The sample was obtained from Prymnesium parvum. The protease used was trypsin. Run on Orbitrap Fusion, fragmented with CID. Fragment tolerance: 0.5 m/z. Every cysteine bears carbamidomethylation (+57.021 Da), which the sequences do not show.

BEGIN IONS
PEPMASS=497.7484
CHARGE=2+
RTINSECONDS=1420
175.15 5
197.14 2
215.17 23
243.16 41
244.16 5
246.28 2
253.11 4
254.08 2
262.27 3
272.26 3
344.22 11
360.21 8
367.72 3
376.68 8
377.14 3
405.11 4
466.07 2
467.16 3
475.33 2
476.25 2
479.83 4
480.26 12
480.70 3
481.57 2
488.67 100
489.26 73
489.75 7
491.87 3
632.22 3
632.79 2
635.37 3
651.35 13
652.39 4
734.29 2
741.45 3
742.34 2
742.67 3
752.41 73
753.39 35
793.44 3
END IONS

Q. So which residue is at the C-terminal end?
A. Arginine, symbol R.

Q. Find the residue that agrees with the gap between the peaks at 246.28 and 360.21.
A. For a gap of 113.93, the match is asparagine (N), with residue mass 114.04.

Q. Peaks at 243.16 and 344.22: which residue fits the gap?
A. The spacing of 101.06 matches threonine (T), whose residue mass is 101.05.

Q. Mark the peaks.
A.
ion	m/z
y1	175.15
y2	246.28
y3	360.21
y5	651.35
y6	752.41
y6^2+	376.68
b2	243.16
b3	344.22
b5	635.37
y6-H2O	734.29
a2	215.17
parent-H2O^2+	488.67
y5 13C	652.39
y6 13C	753.39

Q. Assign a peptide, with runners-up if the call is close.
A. LETYQNAR, probability 0.99